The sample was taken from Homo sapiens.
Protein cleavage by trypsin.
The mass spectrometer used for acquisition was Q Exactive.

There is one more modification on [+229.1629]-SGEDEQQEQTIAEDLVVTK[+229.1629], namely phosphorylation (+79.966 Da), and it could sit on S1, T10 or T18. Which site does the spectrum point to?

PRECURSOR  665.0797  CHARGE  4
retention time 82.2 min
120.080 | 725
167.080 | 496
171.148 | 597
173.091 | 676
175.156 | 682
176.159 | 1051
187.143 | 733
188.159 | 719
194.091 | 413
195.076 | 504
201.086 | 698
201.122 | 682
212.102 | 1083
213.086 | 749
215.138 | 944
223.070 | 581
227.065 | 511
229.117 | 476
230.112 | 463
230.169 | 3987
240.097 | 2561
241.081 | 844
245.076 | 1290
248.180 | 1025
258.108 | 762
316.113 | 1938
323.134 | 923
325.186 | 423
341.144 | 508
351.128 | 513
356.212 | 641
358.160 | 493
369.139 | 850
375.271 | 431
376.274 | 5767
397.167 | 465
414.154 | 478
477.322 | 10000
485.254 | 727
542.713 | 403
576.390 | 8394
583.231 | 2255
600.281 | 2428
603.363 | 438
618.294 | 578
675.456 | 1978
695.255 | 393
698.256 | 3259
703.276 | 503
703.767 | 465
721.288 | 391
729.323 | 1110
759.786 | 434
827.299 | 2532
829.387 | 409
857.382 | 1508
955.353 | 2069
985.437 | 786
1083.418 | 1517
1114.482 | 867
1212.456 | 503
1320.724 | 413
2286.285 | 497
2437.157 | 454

b3 at 583.231, b4 at 698.256 and b5 at 827.299 will fit S1 but will not fit T10. Agreement with y2 at 477.322, y3 at 576.390 and b4 at 698.256 is found for S1 but not for T18. The modified residue is S1: [+229.1629]-S[+79.9663]GEDEQQEQTIAEDLVVTK[+229.1629].

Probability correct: 99%
Fragment matches:
173.091  internal AE-CO
187.143  internal TI-CO
201.086  internal AE
201.122  internal VT
212.102  internal QT-H2O
215.138  internal TI
227.065  internal ED-H2O
229.117  internal DL
230.112  internal QT
230.169  whole tag
240.097  internal EQ-H2O
245.076  internal ED
258.108  internal EQ
316.113  internal AED
356.212  b2-H3PO4
358.160  internal EDL
376.274  y1
397.167  b1
477.322  y2
485.254  b3-H3PO4
576.390  y3
583.231  b3
600.281  b4-H3PO4
675.456  y4
698.256  b4
729.323  b5-H3PO4
827.299  b5
857.382  b6-H3PO4
955.353  b6
985.437  b7-H3PO4
1083.418  b7
1114.482  b8-H3PO4
1212.456  b8